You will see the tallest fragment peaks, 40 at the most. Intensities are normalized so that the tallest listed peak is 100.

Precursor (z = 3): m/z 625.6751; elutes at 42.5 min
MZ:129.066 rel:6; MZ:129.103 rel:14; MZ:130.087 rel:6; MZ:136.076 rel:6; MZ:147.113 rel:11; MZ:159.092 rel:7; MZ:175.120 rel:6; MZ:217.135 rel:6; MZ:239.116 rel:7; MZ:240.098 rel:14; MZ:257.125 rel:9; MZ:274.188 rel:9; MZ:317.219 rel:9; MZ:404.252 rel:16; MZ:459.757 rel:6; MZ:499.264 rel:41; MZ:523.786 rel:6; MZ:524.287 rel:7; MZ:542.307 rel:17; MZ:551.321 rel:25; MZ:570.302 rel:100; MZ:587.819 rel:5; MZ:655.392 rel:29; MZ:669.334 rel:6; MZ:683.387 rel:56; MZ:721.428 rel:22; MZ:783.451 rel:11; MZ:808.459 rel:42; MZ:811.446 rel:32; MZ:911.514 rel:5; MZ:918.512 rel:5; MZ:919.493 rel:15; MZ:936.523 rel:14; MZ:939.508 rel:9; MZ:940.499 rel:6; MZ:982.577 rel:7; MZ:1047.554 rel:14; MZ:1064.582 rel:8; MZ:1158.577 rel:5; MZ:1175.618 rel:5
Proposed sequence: RAAAEALQQQSGIFSGLK
Certainty: 0.99
Chemical formula: C81H135N25O26; Bond coverage: 11 of 17; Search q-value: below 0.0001; Observed mass: 1874.003 Da; Residues whose order the peaks leave open: R1-E5, G12-I13, G16-L17
Ion assignments:
ion	m/z
y1	147.113
y3	317.219
y4	404.252
y5	551.321
y7	721.428
y8	808.459
y9	936.523
y10	1064.582
b5	499.264
b6	570.302
b7	683.387
b8	811.446
b9	939.508
y1-H2O	129.103
y1-NH3	130.087
y9-H2O	918.512
y9-NH3	919.493
y9-H2O^2+	459.757
y10-NH3	1047.554
y10-H2O^2+	523.786
y11-NH3	1175.618
y11-H2O^2+	587.819
a6	542.307
a7	655.392
a8	783.451
a9	911.514
internal QQ	257.125
y10-H2O^2+ M+1	524.287

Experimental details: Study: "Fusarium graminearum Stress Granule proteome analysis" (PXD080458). The sample is from Fusarium graminearum. Experimental condition: extract: stress granule-enriched fraction. Proteins were subjected to digestion with trypsin. Mass spectrometer: Q Exactive.